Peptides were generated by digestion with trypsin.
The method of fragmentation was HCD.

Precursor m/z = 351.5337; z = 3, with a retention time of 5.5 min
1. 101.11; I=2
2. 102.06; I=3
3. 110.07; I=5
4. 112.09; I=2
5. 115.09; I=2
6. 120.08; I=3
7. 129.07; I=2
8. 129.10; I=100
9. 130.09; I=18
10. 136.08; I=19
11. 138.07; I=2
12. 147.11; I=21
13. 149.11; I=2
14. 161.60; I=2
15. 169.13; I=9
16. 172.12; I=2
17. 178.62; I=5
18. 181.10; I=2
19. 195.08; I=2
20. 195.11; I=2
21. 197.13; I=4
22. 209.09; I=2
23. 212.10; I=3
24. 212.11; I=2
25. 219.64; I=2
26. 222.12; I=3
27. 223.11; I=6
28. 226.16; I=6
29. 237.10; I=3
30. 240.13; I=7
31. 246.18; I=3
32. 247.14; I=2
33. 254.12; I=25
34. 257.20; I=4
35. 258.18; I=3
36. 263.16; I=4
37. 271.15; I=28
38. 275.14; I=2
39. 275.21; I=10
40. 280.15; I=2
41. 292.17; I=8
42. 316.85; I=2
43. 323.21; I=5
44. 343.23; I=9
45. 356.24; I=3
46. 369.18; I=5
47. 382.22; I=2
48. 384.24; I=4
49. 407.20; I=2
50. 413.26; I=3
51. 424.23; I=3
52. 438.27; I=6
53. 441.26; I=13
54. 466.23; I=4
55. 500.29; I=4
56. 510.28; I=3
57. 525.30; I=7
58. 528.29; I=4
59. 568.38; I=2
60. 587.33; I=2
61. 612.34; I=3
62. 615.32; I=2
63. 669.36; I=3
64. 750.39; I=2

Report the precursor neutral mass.
A neutral mass of 1051.579 Da follows from (m/z − 1.00728) × 3.

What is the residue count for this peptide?
9 amino acid residues.

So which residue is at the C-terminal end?
K (lysine).

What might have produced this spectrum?
NRIGSSYKK - confident, 99%

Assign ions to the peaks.
y1 = 147.11; y2 = 275.21; y3 = 438.27; y3(2+) = 219.64; y4 = 525.30; y4(2+) = 263.16; y5 = 612.34; y6 = 669.36; b2 = 271.15; b3 = 384.24; b4 = 441.26; b5 = 528.29; b6 = 615.32; y1-H2O = 129.10; y1-NH3 = 130.09; y2-H2O = 257.20; y2-NH3 = 258.18; b2-NH3 = 254.12; b4-NH3 = 424.23; b5-H2O = 510.28; a3 = 356.24; a4 = 413.26; a5 = 500.29; a6 = 587.33; int YK = 292.17; int SSYK = 466.23; immonium K = 101.11; immonium R-NH3 = 112.09; immonium Y = 136.08

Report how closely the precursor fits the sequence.
We calculate m/z 351.5331, so the error is +1.7 ppm.

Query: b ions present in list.
b2, b3, b4, b5 and b6.